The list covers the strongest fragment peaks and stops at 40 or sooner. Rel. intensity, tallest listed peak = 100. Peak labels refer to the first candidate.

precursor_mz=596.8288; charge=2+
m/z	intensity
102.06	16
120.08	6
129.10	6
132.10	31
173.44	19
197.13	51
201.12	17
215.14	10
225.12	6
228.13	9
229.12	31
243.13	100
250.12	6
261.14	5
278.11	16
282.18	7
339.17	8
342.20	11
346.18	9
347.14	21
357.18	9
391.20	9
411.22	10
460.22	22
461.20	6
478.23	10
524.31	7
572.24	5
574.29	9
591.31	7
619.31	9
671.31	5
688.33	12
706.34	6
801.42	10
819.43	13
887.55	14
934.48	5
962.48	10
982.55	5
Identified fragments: y1 +I at 132.10; y2 +E at 261.14; b2 +VE at 229.12; b3 +I at 342.20; b5 +NY at 619.31; b6 +S at 706.34; b7 +L at 819.43; y2-H2O at 243.13; b6-H2O at 688.33; b7-H2O at 801.42; a2 at 201.12; a5 at 591.31; internal-IN at 228.13; internal-NY-CO at 250.12; internal-NY at 278.11; internal-EIN-H2O at 339.17; internal-EIN at 357.18; internal-INY at 391.20; internal-INYS at 478.23; imm(E) at 102.06
Proposed peptide: VEINYSLIEI 99%
Mods: none
Formula: C55H89N11O18
Theoretical neutral mass: 1191.6387 Da
Error: +3.6 ppm
Share of listed intensity explained: 59%
Cleavages seen: 7 of 9
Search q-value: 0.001
Order not shown by the fragments: V1-E2, N4-Y5

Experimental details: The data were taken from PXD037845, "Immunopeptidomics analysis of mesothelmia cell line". The sample was prepared from Homo sapiens. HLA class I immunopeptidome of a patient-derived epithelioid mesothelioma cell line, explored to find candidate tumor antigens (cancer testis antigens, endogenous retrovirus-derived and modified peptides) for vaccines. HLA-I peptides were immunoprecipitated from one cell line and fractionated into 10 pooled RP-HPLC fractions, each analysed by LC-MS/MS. Keep in mind that nobody digested this sample with a protease before measuring it. The peptides were measured on Orbitrap Fusion.